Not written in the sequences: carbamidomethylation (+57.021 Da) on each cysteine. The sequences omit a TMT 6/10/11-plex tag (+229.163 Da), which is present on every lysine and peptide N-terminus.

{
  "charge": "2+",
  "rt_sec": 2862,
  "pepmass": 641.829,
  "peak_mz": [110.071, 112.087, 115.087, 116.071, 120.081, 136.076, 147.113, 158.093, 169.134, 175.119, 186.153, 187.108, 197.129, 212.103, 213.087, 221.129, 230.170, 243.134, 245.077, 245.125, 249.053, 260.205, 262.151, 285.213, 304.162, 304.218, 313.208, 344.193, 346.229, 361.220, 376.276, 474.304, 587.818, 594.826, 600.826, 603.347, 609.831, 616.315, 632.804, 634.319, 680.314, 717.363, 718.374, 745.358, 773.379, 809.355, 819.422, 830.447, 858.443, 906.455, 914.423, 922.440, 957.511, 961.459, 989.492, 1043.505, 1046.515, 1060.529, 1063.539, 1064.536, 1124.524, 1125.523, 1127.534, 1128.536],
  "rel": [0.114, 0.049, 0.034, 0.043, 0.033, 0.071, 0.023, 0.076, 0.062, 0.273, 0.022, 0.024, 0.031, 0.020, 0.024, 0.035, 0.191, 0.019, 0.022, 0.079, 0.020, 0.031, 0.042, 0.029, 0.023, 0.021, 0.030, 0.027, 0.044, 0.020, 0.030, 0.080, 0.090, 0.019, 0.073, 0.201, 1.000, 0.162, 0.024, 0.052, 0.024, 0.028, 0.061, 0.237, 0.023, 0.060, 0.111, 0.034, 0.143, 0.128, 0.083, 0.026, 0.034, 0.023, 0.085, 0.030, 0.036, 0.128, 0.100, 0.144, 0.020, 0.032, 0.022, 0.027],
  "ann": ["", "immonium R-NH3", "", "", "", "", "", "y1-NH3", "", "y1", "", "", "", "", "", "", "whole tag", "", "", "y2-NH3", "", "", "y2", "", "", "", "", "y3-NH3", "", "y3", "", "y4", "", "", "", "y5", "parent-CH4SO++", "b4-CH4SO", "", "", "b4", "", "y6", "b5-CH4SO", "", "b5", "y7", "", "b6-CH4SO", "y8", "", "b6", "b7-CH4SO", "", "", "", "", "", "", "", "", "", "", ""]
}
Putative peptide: M(+15.99)STDEIVSR
Est. probability: 99%
Alternative assignments: n/a
Modified residues: oxidation on M1; Chemical formula: C49[13C]4H92N13[15N]O20S; Backbone bonds with an ion: 8 of 8; Protein match: Tat-binding protein-1 (Rpt5, Q9XZC3); Precursor neutral mass: 1281.643 Da

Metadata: Derived from Drosophila melanogaster. The digest was prepared with trypsin. Acquired with HCD fragmentation.